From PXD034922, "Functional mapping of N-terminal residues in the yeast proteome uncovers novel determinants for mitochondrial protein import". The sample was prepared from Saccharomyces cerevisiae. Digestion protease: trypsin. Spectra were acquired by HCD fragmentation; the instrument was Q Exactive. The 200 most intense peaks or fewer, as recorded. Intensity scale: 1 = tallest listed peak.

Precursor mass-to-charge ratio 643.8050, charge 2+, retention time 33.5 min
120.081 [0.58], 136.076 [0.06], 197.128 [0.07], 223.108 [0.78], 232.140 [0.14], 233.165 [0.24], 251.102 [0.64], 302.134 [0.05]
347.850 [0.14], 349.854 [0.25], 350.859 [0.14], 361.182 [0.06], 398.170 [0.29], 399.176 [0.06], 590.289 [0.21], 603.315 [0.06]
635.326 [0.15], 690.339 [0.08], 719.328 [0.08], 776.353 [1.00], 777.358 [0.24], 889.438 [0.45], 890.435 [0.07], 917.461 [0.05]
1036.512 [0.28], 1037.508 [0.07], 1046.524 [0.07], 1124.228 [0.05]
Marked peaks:
ion	m/z
y2 +GR	232.140
y3 +E	361.182
y5 +TQ	590.289
y6 +E	719.328
y7 +G	776.353
y8 +L	889.438
y9 +F	1036.512
b2 +SY	251.102
b3 +F	398.170
a2	223.108
immonium F	120.081
immonium Y	136.076
b3 iso1	399.176
y7 iso1	777.358
y8 iso1	890.435
y9 iso1	1037.508
Likeliest peptide: SYFLGETQEGR, very strong
Calculated mass: 1285.5939 Da; Backbone bonds with an ion: 7 of 10; Measured neutral mass: 1285.595 Da; Order taken from the database: S1-Y2, T7-Q8, G10-R11